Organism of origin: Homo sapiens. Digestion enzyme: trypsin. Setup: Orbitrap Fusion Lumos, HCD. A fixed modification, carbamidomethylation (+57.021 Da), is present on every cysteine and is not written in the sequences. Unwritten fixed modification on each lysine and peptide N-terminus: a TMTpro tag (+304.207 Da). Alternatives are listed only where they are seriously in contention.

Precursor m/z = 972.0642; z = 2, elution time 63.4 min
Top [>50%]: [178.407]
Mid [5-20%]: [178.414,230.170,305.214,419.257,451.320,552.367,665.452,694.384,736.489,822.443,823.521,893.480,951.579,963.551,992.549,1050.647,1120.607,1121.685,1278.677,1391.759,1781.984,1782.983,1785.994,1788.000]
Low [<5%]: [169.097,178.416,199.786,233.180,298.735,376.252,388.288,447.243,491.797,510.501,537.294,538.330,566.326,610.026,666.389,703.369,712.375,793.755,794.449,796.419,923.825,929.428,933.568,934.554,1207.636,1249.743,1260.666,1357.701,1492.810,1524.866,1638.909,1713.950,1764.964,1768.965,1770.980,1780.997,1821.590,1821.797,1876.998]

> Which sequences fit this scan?
NFQQAVQSALTK (secure)

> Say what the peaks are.
305.214: tag ion, 419.257: b1, 451.320: y1, 538.330: a2, 552.367: y2, 566.326: b2, 665.452: y3, 666.389: a3, 694.384: b3, 736.489: y4, 794.449: a4, 822.443: b4, 823.521: y5, 893.480: b5, 933.568: y6-H2O, 934.554: y6-NH3, 951.579: y6, 963.551: precursor-NH3(2+), 992.549: b6, 1050.647: y7, 1120.607: b7, 1121.685: y8, 1207.636: b8, 1249.743: y9, 1260.666: b9-H2O, 1278.677: b9, 1391.759: b10, 1492.810: b11, 1524.866: y11

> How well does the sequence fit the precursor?
Calculation gives m/z 972.0639, hence an error of +0.3 ppm.